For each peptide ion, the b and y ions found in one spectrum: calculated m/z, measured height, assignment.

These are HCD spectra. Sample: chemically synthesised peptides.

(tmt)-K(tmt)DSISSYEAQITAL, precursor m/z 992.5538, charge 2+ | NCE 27
'784.422','100' = b10 2+
'840.964','68' = b11 2+
'891.488','35' = b12 2+
'720.393','23' = b9 2+
'684.874','18' = b8 2+
'927.006','16' = b13 2+
'702.455','7' = b2
'1439.778','6' = b9
'304.187','4' = y3
'1368.741','4' = b8
'587.428','3' = b1
'902.571','3' = b4
'1567.837','3' = b10
'203.139','2' = y2
'417.271','2' = y4
'545.329','2' = y5
'620.353','2' = b7 2+
'1076.635','2' = b6
'1239.698','2' = b7
'789.487','1' = b3
'989.603','1' = b5

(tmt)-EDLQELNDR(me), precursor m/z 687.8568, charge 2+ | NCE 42
'189.135','100' = y1
'474.240','69' = b2
'587.324','24' = b3
'715.382','23' = b4
'844.425','22' = b5
'359.213','18' = b1
'531.289','12' = y4
'901.474','12' = y7
'304.162','9' = y2
'418.204','4' = y3
'660.331','4' = y5
'1016.501','4' = y8
'788.390','3' = y6
'957.509','3' = b6
'1186.579','3' = b8
'1071.552','1' = b7

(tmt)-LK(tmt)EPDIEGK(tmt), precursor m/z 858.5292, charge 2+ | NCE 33
'675.424','100' = y4
'887.504','99' = y6
'1041.635','89' = b5
'829.555','88' = b3
'433.297','76' = y2
'700.512','46' = b2
'687.406','31' = y8 2+
'1016.546','30' = y7
'1283.761','28' = b7
'376.276','26' = y1
'343.254','25' = b1
'562.340','21' = y3
'521.321','20' = b5 2+
'1373.804','18' = y8
'1154.719','12' = b6

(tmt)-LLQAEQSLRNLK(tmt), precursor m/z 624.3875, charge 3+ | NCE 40
'343.254','100' = b1
'584.397','94' = b3
'764.954','84' = y11 2+
'376.276','81' = y1
'603.403','73' = y3
'655.434','73' = b4
'784.477','73' = b5
'456.338','68' = b2
'544.343','56' = y7 2+
'489.360','42' = y2
'708.412','40' = y10 2+
'912.535','27' = b6
'644.383','23' = y9 2+
'999.567','21' = b7
'634.880','19' = b9 2+
'1287.758','18' = y9
'691.901','15' = b10 2+
'436.798','11' = y5 2+
'1087.678','10' = y7
'1216.721','10' = y8
'480.314','8' = y6 2+
'748.443','8' = b11 2+
'959.620','8' = y6
'1112.651','8' = b8
'1415.817','8' = y10
'380.256','6' = y4 2+
'608.864','6' = y8 2+
'759.504','5' = y4
'1528.901','5' = y11
'872.588','3' = y5
'1382.795','2' = b10

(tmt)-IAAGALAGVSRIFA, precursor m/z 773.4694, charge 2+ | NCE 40
'343.254','100' = b1
'613.387','74' = b5
'1203.684','73' = y13
'414.291','68' = b2
'854.530','56' = b8
'726.471','49' = b6
'1132.647','42' = y12
'1061.610','41' = y11
'485.328','39' = b3
'542.350','36' = b4
'598.869','36' = b11 2+
'797.508','36' = b7
'820.468','22' = y8
'749.430','19' = y7
'953.598','16' = b9
'237.123','14' = y2
'933.552','13' = y9
'593.341','10' = y5
'1004.589','9' = y10
'506.309','8' = y4
'1040.630','6' = b10
'728.945','5' = b13 2+
'655.411','4' = b12 2+

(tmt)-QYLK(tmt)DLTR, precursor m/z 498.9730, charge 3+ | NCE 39
'553.834','100' = b5 2+
'389.251','49' = y3
'175.119','42' = y1
'358.229','18' = b1
'610.376','16' = b6 2+
'660.900','16' = b7 2+
'496.321','13' = b4 2+
'521.292','13' = b2
'569.345','12' = y7 2+
'487.813','5' = y6 2+
'504.278','5' = y4
'634.376','5' = b3
'276.167','4' = y2
'431.271','2' = y5 2+
'1137.683','1' = y7